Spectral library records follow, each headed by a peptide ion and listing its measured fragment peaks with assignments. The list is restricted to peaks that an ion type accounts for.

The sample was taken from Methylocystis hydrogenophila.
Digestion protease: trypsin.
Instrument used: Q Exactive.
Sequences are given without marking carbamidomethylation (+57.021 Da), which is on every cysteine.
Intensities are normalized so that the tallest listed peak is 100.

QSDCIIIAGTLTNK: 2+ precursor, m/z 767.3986
129.10/21 [y1-H2O], 130.09/7 [y1-NH3], 133.04/12 [immonium C(cam)], 147.11/14 [y1], 188.10/14 [a2],
198.09/8 [b2-H2O], 199.07/8 [b2-NH3], 216.10/20 [b2], 261.16/29 [y2], 276.06/8 [internal DC],
313.11/16 [b3-H2O], 314.10/11 [b3-NH3], 331.12/39 [b3], 362.20/35 [y3], 363.10/11 [internal SDC],
389.15/7 [internal DCI], 473.14/11 [b4-H2O], 474.13/37 [b4-NH3], 475.29/14 [y4], 476.18/11 [internal SDCI],
491.15/15 [b4], 576.24/7 [a5], 576.33/7 [y5], 586.23/13 [b5-H2O], 587.21/29 [b5-NH3],
604.24/11 [b5], 633.36/48 [y6], 687.37/6 [y7-NH3], 699.31/20 [b6-H2O], 700.30/15 [b6-NH3],
704.39/91 [y7], 717.33/8 [b6], 758.40/62 [precursor-H2O(2+)], 812.39/9 [b7-H2O], 817.48/97 [y8],
883.43/6 [b8-H2O], 930.56/100 [y9], 1043.65/20 [y10], 1203.68/12 [y11], 1318.71/18 [y12],
1405.74/8 [y13]
Chance of being right: 0.99

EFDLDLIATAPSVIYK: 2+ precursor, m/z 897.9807
129.10/8 [y1-H2O], 130.09/4 [y1-NH3], 136.08/8 [immonium Y], 147.11/8 [y1], 201.12/10 [internal DL-CO],
229.12/18 [internal DL], 235.11/4 [internal FD-CO], 249.12/18 [a2], 259.11/16 [b2-H2O], 263.10/4 [internal FD],
277.12/7 [b2], 284.16/9 [internal PSV], 310.18/14 [y2], 342.20/11 [internal LDL], 344.15/19 [internal DLD],
374.13/29 [b3-H2O], 376.19/4 [internal FDL], 392.14/21 [b3], 397.24/11 [internal PSVI], 423.26/15 [y3],
457.23/10 [internal DLDL], 487.22/13 [b4-H2O], 505.23/8 [b4], 560.31/6 [internal PSVIY], 602.24/31 [b5-H2O],
620.26/25 [b5], 705.34/8 [a6], 706.42/55 [y6], 715.33/9 [b6-H2O], 733.34/20 [b6],
777.45/29 [y7], 878.50/41 [y8], 949.54/100 [y9], 1062.62/52 [y10], 1175.70/17 [y11],
1290.73/17 [y12]
Chance of being right: 0.99

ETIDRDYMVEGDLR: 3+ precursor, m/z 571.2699
136.08/30 [immonium Y], 158.09/3 [y1-NH3], 175.12/18 [y1], 201.12/9 [internal ID-CO], 203.10/4 [a2],
213.09/6 [b2-H2O], 229.12/6 [internal ID], 231.10/4 [b2], 271.18/4 [y2-NH3], 286.14/2 [y5-H2O(2+)],
288.20/100 [y2], 308.16/2 [b5(2+)], 356.67/2 [b6-H2O(2+)], 387.16/4 [internal DRD], 403.23/4 [y3],
460.25/34 [y4], 500.24/2 [internal IDRD], 589.29/80 [y5], 597.30/2 [b5-H2O], 627.30/5 [y10(2+)],
684.82/12 [y11(2+)], 688.36/54 [y6], 712.33/35 [b6-H2O], 730.34/8 [b6], 741.36/22 [y12(2+)],
791.88/5 [y13(2+)], 819.40/11 [y7], 865.41/6 [a7], 875.39/47 [b7-H2O], 893.40/19 [b7],
996.45/6 [a8], 1006.43/43 [b8-H2O], 1024.44/20 [b8], 1095.51/2 [a9], 1105.50/7 [b9-H2O],
1123.51/3 [b9], 1124.51/3 [b9+i]
Chance of being right: 0.99

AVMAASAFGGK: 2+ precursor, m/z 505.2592
72.08/60 [immonium V], 84.08/11 [immonium K-NH3], 104.05/58 [immonium M], 120.08/4 [immonium F], 129.10/18 [y1-H2O],
143.12/100 [a2], 147.11/8 [y1], 159.08/5 [internal AS], 171.11/50 [b2], 175.09/20 [internal MA-CO],
203.08/15 [internal MA], 204.13/5 [y2], 230.11/2 [internal AAS], 261.16/18 [y3], 274.12/4 [internal MAA],
301.15/2 [internal AASA], 302.15/13 [b3], 373.19/3 [b4], 408.22/19 [y4], 420.21/3 [y9(2+)],
479.26/9 [y5], 566.29/22 [y6], 637.33/46 [y7], 708.37/50 [y8], 839.41/50 [y9]
Chance of being right: 0.99